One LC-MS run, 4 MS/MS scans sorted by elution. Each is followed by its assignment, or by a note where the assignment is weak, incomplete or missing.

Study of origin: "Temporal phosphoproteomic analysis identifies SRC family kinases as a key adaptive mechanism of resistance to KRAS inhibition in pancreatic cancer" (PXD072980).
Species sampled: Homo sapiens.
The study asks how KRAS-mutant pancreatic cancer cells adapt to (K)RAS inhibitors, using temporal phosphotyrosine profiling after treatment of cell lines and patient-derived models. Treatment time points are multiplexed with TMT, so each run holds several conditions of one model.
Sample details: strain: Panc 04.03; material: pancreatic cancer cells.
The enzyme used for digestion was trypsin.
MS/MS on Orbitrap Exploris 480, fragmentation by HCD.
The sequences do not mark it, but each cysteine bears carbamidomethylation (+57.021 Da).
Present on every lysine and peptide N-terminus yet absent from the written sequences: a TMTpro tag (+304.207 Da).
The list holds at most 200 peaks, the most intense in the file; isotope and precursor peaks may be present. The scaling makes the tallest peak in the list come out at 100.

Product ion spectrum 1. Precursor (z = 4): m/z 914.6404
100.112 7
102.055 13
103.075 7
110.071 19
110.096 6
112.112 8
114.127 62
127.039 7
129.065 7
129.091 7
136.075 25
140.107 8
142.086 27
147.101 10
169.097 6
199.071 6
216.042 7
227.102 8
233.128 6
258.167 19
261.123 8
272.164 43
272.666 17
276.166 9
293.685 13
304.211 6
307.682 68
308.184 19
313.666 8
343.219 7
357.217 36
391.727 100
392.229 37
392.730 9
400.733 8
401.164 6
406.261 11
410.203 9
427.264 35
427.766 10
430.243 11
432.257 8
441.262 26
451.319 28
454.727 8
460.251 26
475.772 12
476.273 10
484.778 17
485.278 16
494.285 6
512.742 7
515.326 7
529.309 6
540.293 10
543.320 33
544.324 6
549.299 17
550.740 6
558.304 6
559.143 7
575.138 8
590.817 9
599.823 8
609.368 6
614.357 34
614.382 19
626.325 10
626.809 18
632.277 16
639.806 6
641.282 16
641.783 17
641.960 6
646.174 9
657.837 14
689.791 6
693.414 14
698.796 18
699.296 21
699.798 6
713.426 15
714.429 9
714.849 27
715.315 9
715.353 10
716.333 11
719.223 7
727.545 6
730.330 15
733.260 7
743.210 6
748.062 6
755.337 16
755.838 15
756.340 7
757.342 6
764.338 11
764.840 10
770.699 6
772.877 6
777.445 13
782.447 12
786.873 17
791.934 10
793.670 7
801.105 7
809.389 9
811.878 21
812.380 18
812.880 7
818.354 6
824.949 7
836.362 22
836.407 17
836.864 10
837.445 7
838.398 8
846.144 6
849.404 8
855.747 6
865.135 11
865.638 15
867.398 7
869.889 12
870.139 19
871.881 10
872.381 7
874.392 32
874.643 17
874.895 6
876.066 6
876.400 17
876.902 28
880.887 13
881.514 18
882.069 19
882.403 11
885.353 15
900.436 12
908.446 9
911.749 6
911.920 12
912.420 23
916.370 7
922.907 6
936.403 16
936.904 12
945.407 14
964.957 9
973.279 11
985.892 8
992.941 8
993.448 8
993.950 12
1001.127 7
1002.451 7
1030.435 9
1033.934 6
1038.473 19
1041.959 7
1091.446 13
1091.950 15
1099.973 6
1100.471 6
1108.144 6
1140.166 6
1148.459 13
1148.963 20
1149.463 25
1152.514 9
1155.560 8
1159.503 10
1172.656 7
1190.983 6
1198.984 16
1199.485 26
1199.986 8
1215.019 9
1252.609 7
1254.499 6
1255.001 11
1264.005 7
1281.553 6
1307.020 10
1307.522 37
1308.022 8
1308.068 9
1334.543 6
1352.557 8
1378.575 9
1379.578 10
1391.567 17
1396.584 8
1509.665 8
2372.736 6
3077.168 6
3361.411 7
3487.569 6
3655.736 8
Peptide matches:
* THAVS(ph)VSETDDY(ph)AEIIDEEDTYTM(ox)PSTR (confidence 95%)
Precursor mass error: +4.2 ppm; Organism: Homo sapiens; Precursor neutral mass: 3654.532 Da
Peak assignments: 102.055 -> Imm-E, 110.071 -> Imm-H, 136.075 -> Imm-Y, 216.042 -> Imm-Y(ph), 272.164 -> b2^2, 272.666 -> b2^2 M+1, 276.166 -> y2, 307.682 -> b3^2, 308.184 -> b3^2 M+1, 357.217 -> b4^2, 391.727 -> b5-H3PO4^2, 392.229 -> b5-H3PO4^2 M+1, 392.730 -> b5-H3PO4^2 M+2, 406.261 -> b1, 441.262 -> b6-H3PO4^2, 460.251 -> y4, 484.778 -> b7-H3PO4^2, 485.278 -> b7-H3PO4^2 M+1, 515.326 -> a2, 543.320 -> b2, 544.324 -> b2 M+1, 549.299 -> b8-H3PO4^2, 559.143 -> internal DY(ph)AE, 575.138 -> internal TDDY(ph), 599.823 -> b9-H3PO4^2, 614.357 -> b3, 639.806 -> b9-H2O^2, 713.426 -> b4, 714.429 -> b4 M+1, 714.849 -> b11-H3PO4^2, 715.353 -> b11-H3PO4^2 M+1, 782.447 -> b5-H3PO4, 836.362 -> b12-H3PO4^2, 836.864 -> b12-H3PO4^2 M+1, 871.881 -> b13-H3PO4^2, 872.381 -> b13-H3PO4^2 M+1, 881.514 -> b6-H3PO4, 885.353 -> b12^2, 908.446 -> y8-CH4SO, 936.403 -> b14-H3PO4^2, 936.904 -> b14-H3PO4^2 M+1, 992.941 -> b15-H3PO4^2, 993.448 -> b15-H3PO4^2 M+1, 993.950 -> b15-H3PO4^2 M+2, 1152.514 -> y10-CH4SO, 1199.485 -> y10-NH3, 1281.553 -> y11-CH4SO, 1396.584 -> y12-CH4SO, 1509.665 -> y13-CH4SO

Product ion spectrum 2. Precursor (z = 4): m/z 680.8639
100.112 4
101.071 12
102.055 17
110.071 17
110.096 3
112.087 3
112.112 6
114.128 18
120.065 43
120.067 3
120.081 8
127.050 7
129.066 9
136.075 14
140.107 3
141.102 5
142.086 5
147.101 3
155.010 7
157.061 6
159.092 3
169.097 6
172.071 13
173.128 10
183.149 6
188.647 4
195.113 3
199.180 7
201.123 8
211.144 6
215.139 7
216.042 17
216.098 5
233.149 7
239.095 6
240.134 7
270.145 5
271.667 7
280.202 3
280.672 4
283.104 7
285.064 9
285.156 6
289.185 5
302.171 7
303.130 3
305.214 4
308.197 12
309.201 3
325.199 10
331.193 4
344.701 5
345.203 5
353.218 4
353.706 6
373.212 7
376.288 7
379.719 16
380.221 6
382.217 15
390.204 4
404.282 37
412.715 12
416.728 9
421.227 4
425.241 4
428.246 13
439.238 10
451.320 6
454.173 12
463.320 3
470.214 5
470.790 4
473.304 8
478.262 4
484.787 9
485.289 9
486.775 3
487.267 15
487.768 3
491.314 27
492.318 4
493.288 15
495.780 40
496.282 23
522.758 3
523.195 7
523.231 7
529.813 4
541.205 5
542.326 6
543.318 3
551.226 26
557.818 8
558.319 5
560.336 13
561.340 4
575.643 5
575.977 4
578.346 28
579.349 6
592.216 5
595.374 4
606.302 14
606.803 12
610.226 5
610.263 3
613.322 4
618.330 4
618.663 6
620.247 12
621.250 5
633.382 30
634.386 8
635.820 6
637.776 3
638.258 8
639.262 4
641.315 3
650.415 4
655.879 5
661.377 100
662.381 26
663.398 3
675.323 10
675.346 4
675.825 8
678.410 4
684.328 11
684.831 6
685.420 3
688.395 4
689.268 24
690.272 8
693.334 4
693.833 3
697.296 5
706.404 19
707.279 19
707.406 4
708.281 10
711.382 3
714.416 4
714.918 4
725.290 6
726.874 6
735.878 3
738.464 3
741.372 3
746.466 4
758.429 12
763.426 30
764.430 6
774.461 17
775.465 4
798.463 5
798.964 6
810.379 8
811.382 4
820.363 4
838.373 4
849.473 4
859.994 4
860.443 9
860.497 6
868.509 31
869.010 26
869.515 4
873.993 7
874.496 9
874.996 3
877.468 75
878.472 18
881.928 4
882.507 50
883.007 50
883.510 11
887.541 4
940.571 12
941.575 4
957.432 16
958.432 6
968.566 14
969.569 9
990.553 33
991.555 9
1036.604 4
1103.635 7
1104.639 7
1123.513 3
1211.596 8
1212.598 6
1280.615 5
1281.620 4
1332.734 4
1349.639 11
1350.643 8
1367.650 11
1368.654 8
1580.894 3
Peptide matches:
* VSSQGNLIPARPAPAPPLY(ph)SSLT (confidence 85%)
* VSSQGNLIPARPAPAPPLYSS(ph)LT (confidence 5%)
Localization is not certain.
Precursor mass error: -0.2 ppm; Organism: Homo sapiens; Precursor neutral mass: 2719.426 Da
Peak assignments (best match): 101.071 -> Imm-Q, 102.055 -> y1-H2O, 112.087 -> Imm-R-NH3, 120.065 -> y1, 136.075 -> Imm-Y, 215.139 -> y2-H2O, 216.042 -> Imm-Y(ph), 233.149 -> y2, 240.134 -> internal APA, 285.156 -> internal GNL, 302.171 -> y3-H2O, 303.130 -> internal SSQ, 305.214 -> tag ion, 308.197 -> internal PPL, 309.201 -> internal PPL M+1, 325.199 -> internal PAR, 376.288 -> a1, 404.282 -> b1, 454.173 -> internal PLY(ph), 463.320 -> a2, 473.304 -> b2-H2O, 491.314 -> b2, 492.318 -> b2 M+1, 493.288 -> internal PARPA, 541.205 -> internal PLY(ph)S, 551.226 -> internal PPLY(ph), 560.336 -> b3-H2O, 561.340 -> b3-H2O M+1, 578.346 -> b3, 579.349 -> b3 M+1, 638.258 -> internal PPLY(ph)S, 639.262 -> internal PPLY(ph)S M+1, 678.410 -> a4, 688.395 -> b4-H2O, 706.404 -> b4, 707.406 -> b4 M+1, 714.416 -> b11^2, 714.918 -> b11^2 M+1, 725.290 -> internal PPLY(ph)SS, 763.426 -> b5, 764.430 -> b5 M+1, 798.463 -> b13^2, 798.964 -> b13^2 M+1, 849.473 -> a6, 860.443 -> b6-NH3, 873.993 -> b15-NH3^2, 874.496 -> b15-NH3^2 M+1, 874.996 -> b15-NH3^2 M+2, 877.468 -> b6, 878.472 -> b6 M+1, 882.507 -> b15^2, 883.007 -> b15^2 M+1, 883.510 -> b15^2 M+2, 957.432 -> y8, 958.432 -> y8 M+1, 990.553 -> b7, 991.555 -> b7 M+1, 1103.635 -> b8, 1104.639 -> b8 M+1

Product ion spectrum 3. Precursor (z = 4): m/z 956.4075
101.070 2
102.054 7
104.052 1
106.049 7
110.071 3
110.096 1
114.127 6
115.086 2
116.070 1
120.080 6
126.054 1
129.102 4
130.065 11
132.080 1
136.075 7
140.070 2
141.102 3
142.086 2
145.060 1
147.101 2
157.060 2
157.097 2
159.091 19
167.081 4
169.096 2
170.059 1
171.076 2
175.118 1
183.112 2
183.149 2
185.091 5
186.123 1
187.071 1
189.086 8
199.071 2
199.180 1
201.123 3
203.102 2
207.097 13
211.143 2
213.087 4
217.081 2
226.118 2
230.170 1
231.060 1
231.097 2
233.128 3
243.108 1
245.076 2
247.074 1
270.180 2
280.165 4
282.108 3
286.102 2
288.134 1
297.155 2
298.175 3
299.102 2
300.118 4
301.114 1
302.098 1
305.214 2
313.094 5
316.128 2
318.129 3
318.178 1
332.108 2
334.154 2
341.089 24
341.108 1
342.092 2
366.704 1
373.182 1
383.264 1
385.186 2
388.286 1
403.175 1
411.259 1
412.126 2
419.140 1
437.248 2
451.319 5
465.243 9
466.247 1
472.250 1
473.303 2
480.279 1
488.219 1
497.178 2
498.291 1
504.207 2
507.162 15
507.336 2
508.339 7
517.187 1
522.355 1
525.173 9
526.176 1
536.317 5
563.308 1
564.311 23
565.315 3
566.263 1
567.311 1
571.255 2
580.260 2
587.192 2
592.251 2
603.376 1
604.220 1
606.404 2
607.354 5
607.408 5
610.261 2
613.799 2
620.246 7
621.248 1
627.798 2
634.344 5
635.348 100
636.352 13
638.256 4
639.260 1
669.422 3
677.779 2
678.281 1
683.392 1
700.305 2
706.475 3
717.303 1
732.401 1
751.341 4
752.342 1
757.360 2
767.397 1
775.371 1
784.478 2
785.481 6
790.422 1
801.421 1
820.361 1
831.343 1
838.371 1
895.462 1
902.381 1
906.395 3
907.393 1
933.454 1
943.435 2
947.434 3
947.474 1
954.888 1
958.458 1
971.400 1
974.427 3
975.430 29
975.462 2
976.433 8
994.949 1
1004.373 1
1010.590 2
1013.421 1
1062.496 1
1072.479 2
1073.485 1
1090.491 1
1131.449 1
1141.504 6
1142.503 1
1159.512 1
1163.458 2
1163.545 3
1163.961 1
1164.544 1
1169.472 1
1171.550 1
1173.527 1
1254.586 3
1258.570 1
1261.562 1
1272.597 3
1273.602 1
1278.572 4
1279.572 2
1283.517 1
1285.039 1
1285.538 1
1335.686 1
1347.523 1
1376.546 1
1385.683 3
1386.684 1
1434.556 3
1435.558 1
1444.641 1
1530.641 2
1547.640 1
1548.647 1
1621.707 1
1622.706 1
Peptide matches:
* CVAPY(ph)PSLLSSEDNADDEVDTRPAS(ph)FWETS (confidence 45%)
* CVAPY(ph)PSLLSSEDNADDEVDT(ph)RPASFWETS (confidence 40%)
Localization is not certain.
Organism: Homo sapiens; Precursor neutral mass: 3821.601 Da
Peak assignments (best match): 102.054 -> Imm-E, 106.049 -> y1, 120.080 -> Imm-F, 136.075 -> Imm-Y, 141.102 -> internal AP-CO, 157.097 -> internal PS-CO, 159.091 -> Imm-W, 167.081 -> internal PS-H2O, 169.096 -> internal AP, 183.112 -> internal SL-H2O, 185.091 -> internal PS, 187.071 -> internal AD, 189.086 -> y2-H2O, 199.071 -> internal SE-H2O, 201.123 -> internal SL, 203.102 -> internal ET-CO, 207.097 -> y2, 213.087 -> internal ET-H2O, 217.081 -> internal SE, 231.060 -> internal DD, 231.097 -> internal ET, 245.076 -> internal ED, 280.165 -> internal PSL-H2O, 288.134 -> internal WE-CO, 298.175 -> internal PSL, 301.114 -> internal DNA, 302.098 -> internal ADD, 305.214 -> tag ion, 313.094 -> internal PY(ph)-CO, 316.128 -> internal WE, 318.129 -> y3-H2O, 332.108 -> internal SED, 334.154 -> internal FW, 341.089 -> internal PY(ph), 342.092 -> internal PY(ph) M+1, 373.182 -> internal DTR, 411.259 -> internal PSLL, 412.126 -> internal APY(ph), 419.140 -> internal SSED, 437.248 -> a1, 465.243 -> b1, 466.247 -> b1 M+1, 472.250 -> internal VDTR, 498.291 -> internal PSLLS, 504.207 -> y4-H2O, 525.173 -> internal PY(ph)PS, 526.176 -> internal PY(ph)PS M+1, 536.317 -> a2, 564.311 -> b2, 565.315 -> b2 M+1, 607.354 -> a3, 635.348 -> b3, 636.352 -> b3 M+1, 638.256 -> internal PY(ph)PSL, 639.260 -> internal PY(ph)PSL M+1, 732.401 -> b4, 751.341 -> internal PY(ph)PSLL, 752.342 -> internal PY(ph)PSLL M+1, 906.395 -> y8-H3PO4, 907.393 -> y8-H3PO4 M+1, 947.434 -> a5, 975.430 -> b5, 976.433 -> b5 M+1, 1004.373 -> y8, 1062.496 -> y9-H3PO4, 1072.479 -> b6, 1073.485 -> b6 M+1, 1141.504 -> b7-H2O, 1142.503 -> b7-H2O M+1, 1159.512 -> b7, 1163.545 -> y10-H3PO4, 1164.544 -> y10-H3PO4 M+1, 1254.586 -> b8-H2O, 1272.597 -> b8, 1273.602 -> b8 M+1, 1278.572 -> y11-H3PO4, 1279.572 -> y11-H3PO4 M+1, 1376.546 -> y11, 1385.683 -> b9, 1386.684 -> b9 M+1, 1621.707 -> y14-H3PO4, 1622.706 -> y14-H3PO4 M+1

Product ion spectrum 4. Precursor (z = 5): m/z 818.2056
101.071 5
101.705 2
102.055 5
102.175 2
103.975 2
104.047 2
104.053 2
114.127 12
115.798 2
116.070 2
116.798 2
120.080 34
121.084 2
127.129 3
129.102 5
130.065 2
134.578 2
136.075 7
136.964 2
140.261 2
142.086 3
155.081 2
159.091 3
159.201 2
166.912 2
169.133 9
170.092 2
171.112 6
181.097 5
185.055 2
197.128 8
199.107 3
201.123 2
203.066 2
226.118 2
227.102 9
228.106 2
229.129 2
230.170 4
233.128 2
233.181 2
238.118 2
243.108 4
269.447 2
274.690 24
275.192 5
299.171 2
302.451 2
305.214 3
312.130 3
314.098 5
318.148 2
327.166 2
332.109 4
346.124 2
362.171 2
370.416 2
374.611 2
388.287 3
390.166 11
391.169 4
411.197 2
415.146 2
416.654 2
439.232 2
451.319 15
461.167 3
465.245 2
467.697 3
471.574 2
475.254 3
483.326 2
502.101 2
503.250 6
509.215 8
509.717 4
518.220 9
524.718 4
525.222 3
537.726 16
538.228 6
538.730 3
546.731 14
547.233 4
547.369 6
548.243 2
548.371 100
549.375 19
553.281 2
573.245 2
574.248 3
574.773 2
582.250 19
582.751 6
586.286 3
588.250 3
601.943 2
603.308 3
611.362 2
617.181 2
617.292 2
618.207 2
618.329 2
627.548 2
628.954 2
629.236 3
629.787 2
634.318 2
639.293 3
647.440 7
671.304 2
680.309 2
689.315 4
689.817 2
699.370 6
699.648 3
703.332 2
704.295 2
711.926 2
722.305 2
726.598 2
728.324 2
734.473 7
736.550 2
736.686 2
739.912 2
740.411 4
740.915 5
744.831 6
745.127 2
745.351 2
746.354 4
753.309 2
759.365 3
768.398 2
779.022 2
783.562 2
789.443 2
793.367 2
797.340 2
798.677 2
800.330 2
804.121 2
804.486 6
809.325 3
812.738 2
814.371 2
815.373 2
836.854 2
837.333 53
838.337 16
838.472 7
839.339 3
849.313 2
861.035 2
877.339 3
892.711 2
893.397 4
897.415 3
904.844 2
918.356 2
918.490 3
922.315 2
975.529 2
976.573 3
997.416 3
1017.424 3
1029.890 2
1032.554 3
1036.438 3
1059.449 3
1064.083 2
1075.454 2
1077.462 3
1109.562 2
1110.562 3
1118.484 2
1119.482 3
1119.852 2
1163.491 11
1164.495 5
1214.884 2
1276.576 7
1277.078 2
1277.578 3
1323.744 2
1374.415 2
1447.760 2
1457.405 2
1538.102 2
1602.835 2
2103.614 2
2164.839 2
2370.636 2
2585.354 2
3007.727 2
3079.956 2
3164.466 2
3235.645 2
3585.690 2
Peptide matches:
* Y(ph)SSDPTGALTEDSIDDTFLPVPEYINQSVPK (confidence 90%)
Precursor mass error: +0.5 ppm; Organism: Homo sapiens; Precursor neutral mass: 4085.992 Da
Peak assignments: 101.071 -> Imm-Q, 102.055 -> Imm-E, 120.080 -> Imm-F, 121.084 -> Imm-F M+1, 127.129 -> reporter, 136.075 -> Imm-Y, 169.133 -> internal PV-CO, 171.112 -> internal PT-CO, 181.097 -> internal PT-H2O, 185.055 -> internal SD-H2O, 197.128 -> internal PV, 199.107 -> internal PT, 201.123 -> internal SI, 203.066 -> internal SD, 227.102 -> internal PE, 228.106 -> internal PE M+1, 243.108 -> internal NQ, 274.690 -> y2^2, 275.192 -> y2^2 M+1, 305.214 -> tag ion, 314.098 -> internal EDS-H2O, 327.166 -> internal PTGA, 332.109 -> internal EDS, 346.124 -> internal TED, 390.166 -> internal PEY, 391.169 -> internal PEY M+1, 451.319 -> y1, 503.250 -> internal PEYI, 548.371 -> y2, 549.375 -> y2 M+1, 586.286 -> internal PVPEY, 617.292 -> internal PEYIN, 647.440 -> y3, 699.370 -> internal PVPEYI, 704.295 -> b3-H2O, 722.305 -> b3, 734.473 -> y4, 739.912 -> y10^2, 745.351 -> internal PEYINQ, 789.443 -> y11^2, 837.333 -> b4, 838.337 -> b4 M+1, 839.339 -> b4 M+2, 976.573 -> y6, 1017.424 -> b6-H2O, 1163.491 -> b8, 1164.495 -> b8 M+1, 1276.576 -> b9, 1277.578 -> b9 M+1